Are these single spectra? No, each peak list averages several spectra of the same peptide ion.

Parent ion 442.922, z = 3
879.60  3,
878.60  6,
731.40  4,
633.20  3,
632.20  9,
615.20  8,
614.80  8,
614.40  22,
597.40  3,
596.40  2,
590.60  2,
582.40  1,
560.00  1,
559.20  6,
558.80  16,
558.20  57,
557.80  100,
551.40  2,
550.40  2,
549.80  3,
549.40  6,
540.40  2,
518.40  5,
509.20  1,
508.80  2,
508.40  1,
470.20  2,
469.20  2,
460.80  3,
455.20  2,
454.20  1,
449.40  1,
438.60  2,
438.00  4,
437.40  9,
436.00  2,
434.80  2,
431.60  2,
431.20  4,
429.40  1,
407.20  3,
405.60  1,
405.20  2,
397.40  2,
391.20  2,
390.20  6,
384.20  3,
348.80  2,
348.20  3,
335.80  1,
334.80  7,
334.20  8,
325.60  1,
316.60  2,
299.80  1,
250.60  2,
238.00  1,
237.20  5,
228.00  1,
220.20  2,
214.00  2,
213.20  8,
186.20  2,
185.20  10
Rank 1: VLVHFVNQSGVK (confidence 0.99)
Calculated mass: 1325.7456 Da; Backbone bonds with an ion: 7 of 11; Order taken from the database: V3-H4, S9-K12
Fragment matches: 185.20 = a2, 213.20 = b2, 348.20 = b6++, 390.20 = y4, 518.40 = y5, 557.80 = y10++, 596.40 = b5, 614.40 = y11++, 632.20 = y6, 633.20 = y6 M+1, 731.40 = y7, 878.60 = y8, 879.60 = y8 M+1

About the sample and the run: This one is from Danio rerio. How were the ions fragmented? By CID. MS2 resolution: low (0.5 m/z tolerance).